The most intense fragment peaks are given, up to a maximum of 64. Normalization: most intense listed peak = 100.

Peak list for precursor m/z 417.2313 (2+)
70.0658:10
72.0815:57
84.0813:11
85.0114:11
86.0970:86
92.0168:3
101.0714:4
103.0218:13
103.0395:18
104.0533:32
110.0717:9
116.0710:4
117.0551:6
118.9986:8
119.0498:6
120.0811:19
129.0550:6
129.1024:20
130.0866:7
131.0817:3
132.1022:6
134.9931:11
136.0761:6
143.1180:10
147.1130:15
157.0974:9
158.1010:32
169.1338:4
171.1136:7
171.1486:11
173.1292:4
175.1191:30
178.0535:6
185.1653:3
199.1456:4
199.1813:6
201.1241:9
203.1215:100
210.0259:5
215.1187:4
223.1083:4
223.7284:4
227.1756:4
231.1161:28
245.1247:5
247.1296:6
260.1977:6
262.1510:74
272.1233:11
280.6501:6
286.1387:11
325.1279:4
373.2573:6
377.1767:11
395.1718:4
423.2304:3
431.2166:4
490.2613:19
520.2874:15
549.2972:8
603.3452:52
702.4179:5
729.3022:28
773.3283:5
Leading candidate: MVLLDSR
Confidence in the match: 99%
Alternatives: none close
PTMs: none
Molecular formula: C35H64N10O11S
Monoisotopic mass: 832.4477 Da
Precursor mass error: +0.4 ppm
Explained intensity: 54%
Backbone bonds with an ion: 6 of 6
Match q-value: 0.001
From protein: 1,3-beta-glucan synthase component FKS1 (FKS1, P38631)
Protein positions: 190-196
Taxon: Saccharomyces cerevisiae
Neutral mass: 832.448 Da
Termini: one end was not made by the enzyme
Peak annotations:
a2 203.12
immonium L/I 86.10
y2 262.15
immonium V 72.08
y5 603.35
immonium M 104.05
y1 175.12
b2 231.12
y4 490.26
y3 377.18
internal-LL-CO 199.18
y6 702.42
y2-NH3 245.12
internal-LL 227.18

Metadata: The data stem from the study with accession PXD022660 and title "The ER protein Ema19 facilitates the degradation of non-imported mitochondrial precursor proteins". Organisms in this study: Chlamydomonas reinhardtii and Saccharomyces cerevisiae. Sample details: material: cell lysate; medium: full medium with 2% glucose; extract: GFP-Trap co-immunoprecipitation, on-bead tryptic digest. enzyme=trypsin. Spectra were acquired on Q Exactive HF. Where isotope peaks gave a fragment's charge, it was converted to its singly charged m/z.